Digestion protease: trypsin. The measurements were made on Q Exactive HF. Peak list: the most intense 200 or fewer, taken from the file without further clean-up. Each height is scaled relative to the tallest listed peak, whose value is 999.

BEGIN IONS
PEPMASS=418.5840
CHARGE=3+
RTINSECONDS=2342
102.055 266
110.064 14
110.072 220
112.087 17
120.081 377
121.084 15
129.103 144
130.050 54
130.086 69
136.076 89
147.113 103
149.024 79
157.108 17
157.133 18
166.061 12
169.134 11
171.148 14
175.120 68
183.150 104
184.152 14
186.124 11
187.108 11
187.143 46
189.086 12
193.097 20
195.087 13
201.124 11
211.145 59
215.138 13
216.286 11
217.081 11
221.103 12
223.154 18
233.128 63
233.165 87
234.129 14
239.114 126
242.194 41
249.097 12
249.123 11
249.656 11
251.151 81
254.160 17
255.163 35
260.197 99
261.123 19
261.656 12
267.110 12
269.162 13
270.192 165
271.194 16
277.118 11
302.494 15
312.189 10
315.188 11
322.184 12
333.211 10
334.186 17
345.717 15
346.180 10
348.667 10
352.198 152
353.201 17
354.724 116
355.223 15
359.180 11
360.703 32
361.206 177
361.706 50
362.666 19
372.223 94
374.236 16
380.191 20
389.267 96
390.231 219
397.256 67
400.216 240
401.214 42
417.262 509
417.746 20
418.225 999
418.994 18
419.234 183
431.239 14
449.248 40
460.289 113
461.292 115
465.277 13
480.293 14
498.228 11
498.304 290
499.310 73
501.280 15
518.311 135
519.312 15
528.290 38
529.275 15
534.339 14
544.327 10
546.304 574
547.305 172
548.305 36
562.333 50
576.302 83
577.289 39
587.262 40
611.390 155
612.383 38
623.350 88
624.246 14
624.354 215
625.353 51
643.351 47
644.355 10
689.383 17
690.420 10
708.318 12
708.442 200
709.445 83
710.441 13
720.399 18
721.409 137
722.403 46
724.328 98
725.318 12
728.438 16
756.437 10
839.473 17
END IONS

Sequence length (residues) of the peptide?
Residues: 10.

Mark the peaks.
546.304 is b4; 120.081 is F immonium; 498.304 is y4; 110.072 is H immonium; 708.442 is y6; 547.305 is b4 iso1; 270.192 is b2; 611.390 is y5; 352.198 is internal-LTH; 129.103 is y1-H2O; 518.311 is a4; 239.114 is internal-TH; 354.724 is y6²⁺; 183.150 is internal-PL-CO; 147.113 is y1; 260.197 is y2; 389.267 is a3; 709.445 is y6 iso1; 251.151 is internal-HL; 499.310 is y4 iso1; 130.086 is y1-NH3; 397.256 is y3; 211.145 is internal-PL; 562.333 is internal-PLTHL; 643.351 is b5; 187.143 is internal-LT-CO; 449.248 is internal-PLTH; 528.290 is b4-H2O; 548.305 is b4 iso2; 223.154 is internal-HL-CO; 353.201 is internal-LTH iso1; 839.473 is b7-H2O; 334.186 is internal-LTH-H2O; 112.087 is R-NH3 immonium; 271.194 is b2 iso1; 121.084 is F immonium iso1; 345.717 is y6-H2O²⁺; 355.223 is y6²⁺ iso1; 519.312 is a4 iso1; 529.275 is b4-NH3; 184.152 is internal-PL-CO iso1; 480.293 is y4-H2O; 215.138 is internal-LT; 322.184 is b5²⁺; 221.103 is internal-TH-H2O; 277.118 is internal-FQ[Deamidated]; 249.656 is y4²⁺; 249.123 is internal-FQ[Deamidated]-CO; 644.355 is b5 iso1; 756.437 is b6; 312.189 is internal-PLT

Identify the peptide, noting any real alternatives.
RLFQ[Deamidated]PLTHLK
Conf.: 95%
Also possible: none close